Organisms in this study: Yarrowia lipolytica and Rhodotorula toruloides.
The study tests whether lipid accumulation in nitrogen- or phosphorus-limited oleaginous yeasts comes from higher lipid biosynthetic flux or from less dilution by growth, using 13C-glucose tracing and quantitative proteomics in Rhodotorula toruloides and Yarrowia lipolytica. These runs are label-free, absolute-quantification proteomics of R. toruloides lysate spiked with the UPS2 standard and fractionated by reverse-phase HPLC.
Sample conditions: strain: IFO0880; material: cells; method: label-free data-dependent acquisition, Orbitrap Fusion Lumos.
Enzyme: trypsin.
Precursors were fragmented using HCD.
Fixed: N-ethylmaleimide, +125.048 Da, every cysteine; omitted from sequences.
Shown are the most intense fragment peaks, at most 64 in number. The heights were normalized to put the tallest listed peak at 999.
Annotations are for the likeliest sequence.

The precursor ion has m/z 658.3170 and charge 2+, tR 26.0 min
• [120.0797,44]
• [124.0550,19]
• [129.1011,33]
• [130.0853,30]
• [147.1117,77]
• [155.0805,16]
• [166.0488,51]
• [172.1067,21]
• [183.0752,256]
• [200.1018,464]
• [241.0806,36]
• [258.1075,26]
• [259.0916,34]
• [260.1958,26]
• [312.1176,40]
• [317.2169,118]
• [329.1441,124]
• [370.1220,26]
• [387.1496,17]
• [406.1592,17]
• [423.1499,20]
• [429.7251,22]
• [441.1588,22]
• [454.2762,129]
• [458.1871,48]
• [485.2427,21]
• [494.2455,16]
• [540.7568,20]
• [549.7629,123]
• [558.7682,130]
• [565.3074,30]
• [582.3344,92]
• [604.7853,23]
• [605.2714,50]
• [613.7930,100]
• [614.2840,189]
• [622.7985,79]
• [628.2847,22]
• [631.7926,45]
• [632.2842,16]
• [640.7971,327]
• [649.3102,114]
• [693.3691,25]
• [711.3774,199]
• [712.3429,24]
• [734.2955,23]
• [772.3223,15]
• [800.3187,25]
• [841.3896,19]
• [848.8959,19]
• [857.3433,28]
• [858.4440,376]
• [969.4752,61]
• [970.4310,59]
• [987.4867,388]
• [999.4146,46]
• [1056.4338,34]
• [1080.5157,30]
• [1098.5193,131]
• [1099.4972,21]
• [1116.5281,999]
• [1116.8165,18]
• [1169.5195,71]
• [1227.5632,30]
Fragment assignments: 147.1117 is y1+, 260.1958 is y2+, 317.2169 is y3+, 454.2762 is y4+, 582.3344 is y5+, 711.3774 is y6+, 858.4440 is y7+, 429.7251 is y7++, 987.4867 is y8+, 494.2455 is y8++, 1116.5281 is y9+, 558.7682 is y9++, 622.7985 is y10++, 200.1018 is b2+, 329.1441 is b3+, 458.1871 is b4+, 734.2955 is b6+, 999.4146 is b8+, 1056.4338 is b9+, 1169.5195 is b10+, 129.1011 is y1-H2O+, 130.0853 is y1-NH3+, 565.3074 is y5-NH3+, 693.3691 is y6-H2O+, 969.4752 is y8-H2O+, 485.2427 is y8-H2O++, 1098.5193 is y9-H2O+, 1099.4972 is y9-NH3+, 549.7629 is y9-H2O++, 1227.5632 is y10-NH3+, 613.7930 is y10-H2O++, 614.2840 is y10-NH3++, 183.0752 is b2-NH3+, 312.1176 is b3-NH3+, 441.1588 is b4-NH3+, 172.1067 is a2+, 649.3102 is precursor-H2O++, 241.0806 is int(EE-H2O), 258.1075 is int(QE), 259.0916 is int(EE), 387.1496 is int(QEE), 406.1592 is int(EEF), 120.0797 is immonium F
First choice: AQEEFEQHGLK (0.99)
Modifications: none | Molecular formula: C57H86N16O20 | Calculated mass: 1314.6204 Da | Precursor mass error: -0.7 ppm | Bonds covered: 10 of 10 | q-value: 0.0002 | Measured neutral mass: 1314.619 Da | Order not shown by the fragments: none